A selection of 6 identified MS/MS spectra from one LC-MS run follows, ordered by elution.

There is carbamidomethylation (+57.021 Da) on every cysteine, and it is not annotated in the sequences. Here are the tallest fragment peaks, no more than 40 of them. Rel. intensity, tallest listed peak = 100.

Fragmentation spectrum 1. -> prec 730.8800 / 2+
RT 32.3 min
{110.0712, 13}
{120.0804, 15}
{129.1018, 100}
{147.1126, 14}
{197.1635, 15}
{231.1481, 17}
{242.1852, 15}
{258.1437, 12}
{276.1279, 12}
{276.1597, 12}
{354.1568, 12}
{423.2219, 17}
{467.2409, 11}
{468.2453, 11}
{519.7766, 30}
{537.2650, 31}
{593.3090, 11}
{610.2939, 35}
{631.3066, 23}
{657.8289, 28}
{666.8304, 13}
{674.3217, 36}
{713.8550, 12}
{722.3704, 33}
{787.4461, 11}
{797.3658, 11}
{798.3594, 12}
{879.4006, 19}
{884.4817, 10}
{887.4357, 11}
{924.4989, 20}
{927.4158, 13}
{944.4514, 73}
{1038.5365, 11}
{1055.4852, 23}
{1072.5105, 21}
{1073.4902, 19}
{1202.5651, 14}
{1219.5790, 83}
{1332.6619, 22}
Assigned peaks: {"147.11": "y1 +K", "423.22": "y3 +FE", "537.27": "y4 +N", "674.32": "y5 +H", "887.44": "y7 +NV", "944.45": "y8 +G", "1072.51": "y9 +Q", "1219.58": "y10 +F", "610.29": "y10 2+", "1332.66": "y11 +I", "666.83": "y11 2+", "242.19": "b2 +KI", "787.45": "b7", "924.50": "b8 +H", "1038.54": "b9 +N", "519.78": "b9 2+", "593.31": "b10 2+ +F", "657.83": "b11 2+ +E", "129.10": "y1-H2O", "258.14": "y2-H2O", "1055.49": "y9-NH3", "1202.57": "y10-NH3", "722.37": "p-NH3 2+", "110.07": "imm H", "120.08": "imm F"}
What it could be: {"KIFQGNVHNFEK": "firm"}
Protein match: U5 small nuclear ribonucleoprotein 40 kDa protein (SNRNP40, Q96DI7)
Protein's organism: Homo sapiens

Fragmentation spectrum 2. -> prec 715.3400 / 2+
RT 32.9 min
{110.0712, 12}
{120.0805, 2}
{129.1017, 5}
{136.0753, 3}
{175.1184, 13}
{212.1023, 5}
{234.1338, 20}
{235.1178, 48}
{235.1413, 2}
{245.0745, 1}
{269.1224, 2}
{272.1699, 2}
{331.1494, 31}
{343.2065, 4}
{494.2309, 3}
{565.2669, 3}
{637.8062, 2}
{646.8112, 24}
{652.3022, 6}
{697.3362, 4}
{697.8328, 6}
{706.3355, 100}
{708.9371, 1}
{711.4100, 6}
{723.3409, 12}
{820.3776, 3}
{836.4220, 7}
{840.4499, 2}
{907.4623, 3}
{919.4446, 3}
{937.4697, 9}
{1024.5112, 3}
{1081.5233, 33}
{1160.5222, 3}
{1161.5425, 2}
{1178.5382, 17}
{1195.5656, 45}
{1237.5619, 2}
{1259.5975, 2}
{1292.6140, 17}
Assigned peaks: {"175.12": "y1 +R", "494.23": "y4 +GFD", "565.27": "y5 +A", "652.30": "y6 +S", "723.34": "y7 +A", "836.42": "y8 +L", "937.47": "y9 +T", "1081.52": "y11 +GS", "1195.57": "y12 +N", "1292.61": "y13 +P", "646.81": "y13 2+", "235.12": "b2 +HP", "1178.54": "y12-NH3", "637.81": "y13-H2O 2+", "331.15": "b3-H2O", "1237.56": "b13-H2O", "706.34": "p-H2O 2+", "212.10": "internal PN", "269.12": "internal PNG", "110.07": "imm H", "120.08": "imm F"}
What it could be: {"HPNGSTLASAGFDR": "firm"}
Protein match: U5 small nuclear ribonucleoprotein 40 kDa protein (SNRNP40, Q96DI7)
Protein's organism: Homo sapiens

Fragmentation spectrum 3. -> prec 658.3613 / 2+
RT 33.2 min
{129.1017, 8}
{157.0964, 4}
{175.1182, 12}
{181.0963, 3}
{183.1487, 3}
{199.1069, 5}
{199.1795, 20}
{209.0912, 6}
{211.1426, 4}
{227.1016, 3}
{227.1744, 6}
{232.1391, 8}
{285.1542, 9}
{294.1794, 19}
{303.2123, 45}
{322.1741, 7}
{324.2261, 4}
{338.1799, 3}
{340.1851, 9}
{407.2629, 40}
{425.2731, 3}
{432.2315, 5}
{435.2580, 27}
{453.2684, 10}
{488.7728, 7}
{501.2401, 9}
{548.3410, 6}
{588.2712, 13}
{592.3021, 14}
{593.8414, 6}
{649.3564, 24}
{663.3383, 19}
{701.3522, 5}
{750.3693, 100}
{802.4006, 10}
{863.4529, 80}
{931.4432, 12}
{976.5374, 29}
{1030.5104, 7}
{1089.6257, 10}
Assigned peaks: {"175.12": "y1 +R", "303.21": "y2 +K", "592.30": "y5 +SSD", "663.34": "y6 +A", "750.37": "y7 +S", "863.45": "y8 +I", "432.23": "y8 2+", "976.54": "y9 +I", "488.77": "y9 2+", "1089.63": "y10 +I", "593.84": "y11 2+ +P", "227.10": "b2 +EP", "340.19": "b3 +I", "453.27": "b4 +I", "209.09": "b2-H2O", "322.17": "b3-H2O", "435.26": "b4-H2O", "548.34": "b5-H2O", "199.11": "a2", "425.27": "a4", "649.36": "p-H2O 2+", "183.15": "internal PI-CO", "199.18": "internal II-CO", "211.14": "internal PI", "227.17": "internal II", "324.23": "internal PII"}
What it could be: {"EPIIISASSDKR": "firm"}
Protein match: U5 small nuclear ribonucleoprotein 40 kDa protein (SNRNP40, Q96DI7)
Protein's organism: Homo sapiens

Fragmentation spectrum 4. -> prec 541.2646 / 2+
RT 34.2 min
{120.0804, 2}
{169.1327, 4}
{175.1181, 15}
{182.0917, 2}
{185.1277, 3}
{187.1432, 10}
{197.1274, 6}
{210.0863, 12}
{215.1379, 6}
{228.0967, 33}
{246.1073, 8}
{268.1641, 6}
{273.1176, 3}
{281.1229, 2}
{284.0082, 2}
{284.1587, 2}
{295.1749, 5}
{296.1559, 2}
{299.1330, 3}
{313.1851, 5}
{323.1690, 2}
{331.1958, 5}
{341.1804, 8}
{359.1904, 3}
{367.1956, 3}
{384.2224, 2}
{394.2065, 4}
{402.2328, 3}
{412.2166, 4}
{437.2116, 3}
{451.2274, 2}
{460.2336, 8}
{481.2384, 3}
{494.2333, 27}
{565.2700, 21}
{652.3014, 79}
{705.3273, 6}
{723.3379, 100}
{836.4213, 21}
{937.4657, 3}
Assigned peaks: {"175.12": "y1 +R", "437.21": "y3 +FD", "494.23": "y4 +G", "565.27": "y5 +A", "652.30": "y6 +S", "723.34": "y7 +A", "836.42": "y8 +L", "937.47": "y9 +T", "246.11": "b3 +GST", "359.19": "b4 +L", "273.12": "y2-NH3", "705.33": "y7-H2O", "460.23": "y9-H2O 2+", "228.10": "b3-H2O", "341.18": "b4-H2O", "412.22": "b5-H2O", "331.20": "a4", "185.13": "internal LA", "187.14": "internal TL-CO", "197.13": "internal TL-H2O", "215.14": "internal TL", "120.08": "imm F"}
What it could be: {"GSTLASAGFDR": "firm"}
Protein match: U5 small nuclear ribonucleoprotein 40 kDa protein (SNRNP40, Q96DI7)
Protein's organism: Homo sapiens

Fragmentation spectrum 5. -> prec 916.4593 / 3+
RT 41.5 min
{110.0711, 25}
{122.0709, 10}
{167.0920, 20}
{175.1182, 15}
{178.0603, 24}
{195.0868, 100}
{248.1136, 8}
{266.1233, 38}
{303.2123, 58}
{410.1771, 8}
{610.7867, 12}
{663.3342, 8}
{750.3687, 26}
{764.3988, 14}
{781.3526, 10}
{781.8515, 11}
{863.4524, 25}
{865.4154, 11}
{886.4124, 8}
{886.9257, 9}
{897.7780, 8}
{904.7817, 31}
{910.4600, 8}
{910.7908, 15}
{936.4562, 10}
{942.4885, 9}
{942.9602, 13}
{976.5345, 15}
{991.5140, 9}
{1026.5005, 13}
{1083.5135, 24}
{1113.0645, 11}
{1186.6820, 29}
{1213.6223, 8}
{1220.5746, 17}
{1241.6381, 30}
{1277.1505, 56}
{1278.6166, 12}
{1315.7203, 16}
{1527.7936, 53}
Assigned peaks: {"175.12": "y1 +R", "303.21": "y2 +K", "663.33": "y6", "750.37": "y7 +S", "863.45": "y8 +I", "976.53": "y9 +I", "1186.68": "y11 +PI", "1315.72": "y12 +E", "1527.79": "y14 +PD", "764.40": "y14 2+", "991.51": "y18 2+", "1113.06": "y20 2+ +NE", "1241.64": "y23 2+ +GSI", "1277.15": "y24 2+ +A", "195.09": "b2 +GH", "266.12": "b3 +A", "410.18": "b5 +GS", "865.42": "b9", "936.46": "b10 +A", "1083.51": "b11 +F", "1220.57": "b12 +H", "610.79": "b12 2+", "781.35": "b15 2+ +PDE", "886.41": "b17 2+ +PI", "942.96": "b18 2+ +I", "248.11": "b3-H2O", "1278.62": "b25-NH3 2+", "167.09": "a2", "910.46": "p-H2O 3+", "910.79": "p-NH3 3+", "110.07": "imm H", "781.85": "b15 2+ M+1"}
What it could be: {"GHAGSINEVAFHPDEPIIISASSDKR": "firm"}
Protein match: U5 small nuclear ribonucleoprotein 40 kDa protein (SNRNP40, Q96DI7)
Protein's organism: Homo sapiens

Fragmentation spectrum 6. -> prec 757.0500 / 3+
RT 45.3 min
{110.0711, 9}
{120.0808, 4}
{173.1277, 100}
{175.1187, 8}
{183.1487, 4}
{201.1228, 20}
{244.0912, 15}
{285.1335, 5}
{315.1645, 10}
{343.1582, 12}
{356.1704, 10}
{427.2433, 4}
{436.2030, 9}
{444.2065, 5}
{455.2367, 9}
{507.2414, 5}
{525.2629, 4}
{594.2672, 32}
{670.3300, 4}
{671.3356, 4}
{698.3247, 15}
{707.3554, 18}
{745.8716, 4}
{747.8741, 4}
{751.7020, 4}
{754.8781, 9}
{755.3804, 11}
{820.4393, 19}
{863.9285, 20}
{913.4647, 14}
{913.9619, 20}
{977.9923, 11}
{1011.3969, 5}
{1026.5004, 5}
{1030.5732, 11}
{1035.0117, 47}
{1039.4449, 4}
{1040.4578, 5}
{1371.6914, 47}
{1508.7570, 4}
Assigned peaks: {"436.20": "y4", "507.24": "y5 +A", "594.27": "y6 +S", "707.36": "y7 +I", "820.44": "y8 +I", "1030.57": "y10 +PI", "1371.69": "y13 +PDE", "1508.76": "y14 +H", "754.88": "y14 2+", "863.93": "y16 2+ +AF", "913.46": "y17 2+ +V", "977.99": "y18 2+ +E", "1035.01": "y19 2+ +N", "201.12": "b2 +SI", "315.16": "b3 +N", "444.21": "b4 +E", "745.87": "y14-H2O 2+", "1026.50": "y19-NH3 2+", "525.26": "b5-H2O", "173.13": "a2", "244.09": "internal NE", "285.13": "internal FH", "343.16": "internal NEV", "356.17": "internal AFH", "455.24": "internal VAFH", "110.07": "imm H", "120.08": "imm F", "755.38": "y14 2+ M+1", "913.96": "y17 2+ M+1"}
What it could be: {"SINEVAFHPDEPIIISASSDK": "firm"}
Protein match: U5 small nuclear ribonucleoprotein 40 kDa protein (SNRNP40, Q96DI7)
Protein's organism: Homo sapiens

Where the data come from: The specimen is from Homo sapiens. MS2 fragmentation method: HCD.